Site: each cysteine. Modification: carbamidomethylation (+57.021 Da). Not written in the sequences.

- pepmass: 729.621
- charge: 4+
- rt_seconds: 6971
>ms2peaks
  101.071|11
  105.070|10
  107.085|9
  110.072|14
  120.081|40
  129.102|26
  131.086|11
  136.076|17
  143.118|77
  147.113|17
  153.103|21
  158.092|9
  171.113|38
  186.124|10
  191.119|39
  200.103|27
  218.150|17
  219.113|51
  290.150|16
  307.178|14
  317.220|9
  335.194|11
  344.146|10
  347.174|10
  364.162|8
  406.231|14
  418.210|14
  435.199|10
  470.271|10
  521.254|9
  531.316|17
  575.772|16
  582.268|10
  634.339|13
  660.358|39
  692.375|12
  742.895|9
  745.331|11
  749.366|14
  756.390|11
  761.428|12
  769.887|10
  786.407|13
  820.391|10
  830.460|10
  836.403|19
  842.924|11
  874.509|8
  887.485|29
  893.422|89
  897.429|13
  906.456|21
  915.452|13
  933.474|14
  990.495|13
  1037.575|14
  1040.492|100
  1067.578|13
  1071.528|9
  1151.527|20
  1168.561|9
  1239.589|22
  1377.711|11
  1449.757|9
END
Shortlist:
1. VNGIKEDPFTDQSTAFQYLYKPTPR [0.90]
PTMs: none; Elemental formula: C133H199N33O41; Matched intensity: 17%; From protein: MIOREX complex component 7 (MRX7, P53869); Location: 31-55; Organism: Saccharomyces cerevisiae; Measured neutral mass: 2914.455 Da; Residues the ladder does not order: V1-D7, P8-Q12, A15-Q17, Y20-K21, P22-R25
Fragment annotation: immonium Q 101.071; immonium F 120.081; immonium Y 136.076; y1-17 158.092; a2 186.124; y4 470.271; y11(2+) 692.375; y12(2+) 742.895; b7 756.390; y6 761.428; y13(2+) 786.407; b8-17 836.403; y7 874.509; y8 1037.575; y18-18(2+) 1071.528

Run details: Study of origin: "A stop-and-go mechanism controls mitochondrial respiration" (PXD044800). Species of origin: Saccharomyces cerevisiae. Mitochondria solubilised in digitonin for blue-native PAGE slices, or in Laemmli buffer for SDS-PAGE sections; in-gel tryptic digestion; nano-LC C18 reversed phase; Orbitrap Exploris 480, positive mode, data-dependent HCD MS/MS, label-free. The sample: material: mitochondria. Digestion: trypsin. Acquisition instrument: Orbitrap Exploris 480.